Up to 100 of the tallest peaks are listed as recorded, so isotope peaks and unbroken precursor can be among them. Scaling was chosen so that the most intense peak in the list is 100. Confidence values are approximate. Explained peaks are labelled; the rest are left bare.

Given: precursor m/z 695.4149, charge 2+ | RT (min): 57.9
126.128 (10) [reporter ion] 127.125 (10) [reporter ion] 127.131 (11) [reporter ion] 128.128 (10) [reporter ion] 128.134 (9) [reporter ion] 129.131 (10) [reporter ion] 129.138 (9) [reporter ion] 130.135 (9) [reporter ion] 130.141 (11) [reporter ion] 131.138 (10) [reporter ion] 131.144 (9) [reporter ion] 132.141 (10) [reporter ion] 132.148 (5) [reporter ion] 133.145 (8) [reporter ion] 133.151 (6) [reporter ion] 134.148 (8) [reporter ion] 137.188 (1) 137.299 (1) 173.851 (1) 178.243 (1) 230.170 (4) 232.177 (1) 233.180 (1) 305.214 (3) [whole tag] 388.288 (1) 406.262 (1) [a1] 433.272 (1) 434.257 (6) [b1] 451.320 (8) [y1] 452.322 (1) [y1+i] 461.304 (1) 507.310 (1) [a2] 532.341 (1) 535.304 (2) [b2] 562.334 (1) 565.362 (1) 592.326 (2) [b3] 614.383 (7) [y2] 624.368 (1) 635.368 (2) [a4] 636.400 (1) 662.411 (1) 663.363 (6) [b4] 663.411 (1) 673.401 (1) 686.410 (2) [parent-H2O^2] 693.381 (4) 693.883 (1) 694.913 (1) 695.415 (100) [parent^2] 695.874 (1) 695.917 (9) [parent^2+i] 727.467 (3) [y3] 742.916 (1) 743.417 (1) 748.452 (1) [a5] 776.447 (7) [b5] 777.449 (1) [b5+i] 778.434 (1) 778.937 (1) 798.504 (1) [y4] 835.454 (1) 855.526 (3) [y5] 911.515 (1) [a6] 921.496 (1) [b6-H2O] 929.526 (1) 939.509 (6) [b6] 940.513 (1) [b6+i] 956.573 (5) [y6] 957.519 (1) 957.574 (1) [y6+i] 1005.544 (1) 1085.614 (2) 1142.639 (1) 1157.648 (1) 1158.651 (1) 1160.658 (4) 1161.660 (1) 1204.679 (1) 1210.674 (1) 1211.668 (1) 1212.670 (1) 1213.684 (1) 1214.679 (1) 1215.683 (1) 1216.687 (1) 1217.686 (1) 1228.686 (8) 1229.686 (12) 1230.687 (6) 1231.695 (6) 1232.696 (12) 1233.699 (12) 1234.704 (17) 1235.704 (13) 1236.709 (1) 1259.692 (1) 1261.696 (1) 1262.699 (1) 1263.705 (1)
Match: [+304.2071]-ETGALYK[+304.2071] - confident, 99%
Molecular formula: C51[13C]14H106N10[15N]4O18
Calculated mass: 1388.8161 Da
Explained intensity: 71%
Bonds covered: 6 of 6
Protein match: UDP-glucose:glycoprotein glucosyltransferase 1 (UGGT1, Q9NYU2)
Residues the ladder does not order: none

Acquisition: Taxonomy: Homo sapiens. Sample details: strain: GSC456; material: glioblastoma stem cells; health: glioblastoma; fraction: 04. The proteins were cleaved with trypsin. The fragmentation method was HCD, and the measurements were made on Orbitrap Fusion Lumos.